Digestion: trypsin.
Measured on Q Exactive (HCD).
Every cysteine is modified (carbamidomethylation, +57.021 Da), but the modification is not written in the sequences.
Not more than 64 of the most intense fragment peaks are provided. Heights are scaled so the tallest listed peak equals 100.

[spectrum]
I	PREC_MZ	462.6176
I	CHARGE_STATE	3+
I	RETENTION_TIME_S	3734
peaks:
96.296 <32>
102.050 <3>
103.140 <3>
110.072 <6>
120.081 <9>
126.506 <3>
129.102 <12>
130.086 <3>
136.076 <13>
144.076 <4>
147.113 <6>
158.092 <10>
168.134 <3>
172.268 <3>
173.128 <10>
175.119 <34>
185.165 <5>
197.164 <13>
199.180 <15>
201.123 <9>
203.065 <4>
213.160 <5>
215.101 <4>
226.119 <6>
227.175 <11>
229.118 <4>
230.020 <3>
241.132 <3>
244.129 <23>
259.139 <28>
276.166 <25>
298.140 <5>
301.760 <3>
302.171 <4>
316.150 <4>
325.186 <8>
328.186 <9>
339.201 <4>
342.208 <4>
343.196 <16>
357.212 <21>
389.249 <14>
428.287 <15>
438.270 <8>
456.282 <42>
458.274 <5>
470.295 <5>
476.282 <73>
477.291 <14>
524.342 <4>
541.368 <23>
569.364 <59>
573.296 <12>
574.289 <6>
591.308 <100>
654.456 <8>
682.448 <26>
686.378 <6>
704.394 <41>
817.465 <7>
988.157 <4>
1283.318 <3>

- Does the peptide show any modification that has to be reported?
  No modification to report.

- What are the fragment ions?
  175.119 [y1+], 276.166 [y2+], 389.249 [y3+], 476.282 [y4+], 591.308 [y5+], 704.394 [y6+], 244.129 [b2+], 343.196 [b3+], 456.282 [b4+], 569.364 [b5+], 682.448 [b6+], 158.092 [y1-NH3+], 259.139 [y2-NH3+], 458.274 [y4-H2O+], 573.296 [y5-H2O+], 686.378 [y6-H2O+], 226.119 [b2-H2O+], 325.186 [b3-H2O+], 438.270 [b4-H2O+], 428.287 [a4+], 541.368 [a5+], 654.456 [a6+], 173.128 [int(SI-CO)], 185.165 [int(VI-CO)], 199.180 [int(II-CO)], 201.123 [int(SI)], 203.065 [int(DS)], 213.160 [int(VI)], 215.101 [int(DV)], 227.175 [int(II)], 229.118 [int(LD)], 298.140 [int(LDS-H2O)], 302.171 [int(SIT)], 316.150 [int(LDS)], 328.186 [int(DVI)]

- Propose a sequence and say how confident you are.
  KDVIILLDSITR, probability 99%